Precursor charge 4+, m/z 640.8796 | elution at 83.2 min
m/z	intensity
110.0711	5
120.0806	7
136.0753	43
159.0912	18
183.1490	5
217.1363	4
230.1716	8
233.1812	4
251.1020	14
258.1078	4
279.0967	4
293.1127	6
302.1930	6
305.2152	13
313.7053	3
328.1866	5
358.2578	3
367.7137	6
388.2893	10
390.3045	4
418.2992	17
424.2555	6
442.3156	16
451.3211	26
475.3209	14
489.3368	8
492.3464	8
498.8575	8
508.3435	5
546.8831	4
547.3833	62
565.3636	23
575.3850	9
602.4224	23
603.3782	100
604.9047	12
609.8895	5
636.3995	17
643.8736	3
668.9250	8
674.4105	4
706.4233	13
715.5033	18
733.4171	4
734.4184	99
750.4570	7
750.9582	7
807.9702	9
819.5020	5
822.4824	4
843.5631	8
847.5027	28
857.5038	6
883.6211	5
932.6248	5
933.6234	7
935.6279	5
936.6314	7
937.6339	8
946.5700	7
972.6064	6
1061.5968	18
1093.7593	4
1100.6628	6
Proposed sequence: (+304.21)-LGQMIVDYENPLK(+304.21)K(+304.21) [0.99]
Modified residues: a TMTpro tag on the N-terminus, a TMTpro tag on K13 and a TMTpro tag on K14; Chemical formula: C98[13C]21H197N21[15N]6O31S; Theoretical neutral mass: 2559.4916 Da; Explained intensity: 66%; Bonds covered: 12 of 13; Source protein: Nck-associated protein 1 (NCKAP1, Q9Y2A7); Location: 178-191
Peak annotations:
imm(Y): 136.08
int DY-CO: 251.10
int DY: 279.10
int YE: 293.11
whole tag: 305.22
int IVD: 328.19
a1: 390.30
b1: 418.30
y2++: 442.32
y1: 451.32
b2: 475.32
y3++: 498.86
y4++: 547.38
a3: 575.39
b3: 603.38
y6++: 668.93
a4: 706.42
b4: 734.42
y7++: 750.46
y7++ M+1: 750.96
y8++: 807.97
a5: 819.50
b5: 847.50
y9++: 857.50
y2: 883.62
b6: 946.57
b7: 1061.60
y4: 1093.76
Apparently also in the isolation window: (+304.21)-LALLQEQWAGGK(+304.21) (3+, m/z 641.39): b2 489.34, y2 508.34, y3 565.36, b3 602.42, y4 636.40, b4 715.50, y5 822.48, b5 843.56, b6 972.61, b7 1100.66

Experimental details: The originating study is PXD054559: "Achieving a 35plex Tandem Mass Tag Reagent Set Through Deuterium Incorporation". In terms of species, the sample is from Homo sapiens. The digest was prepared with trypsin. For these spectra the fragmentation method was HCD.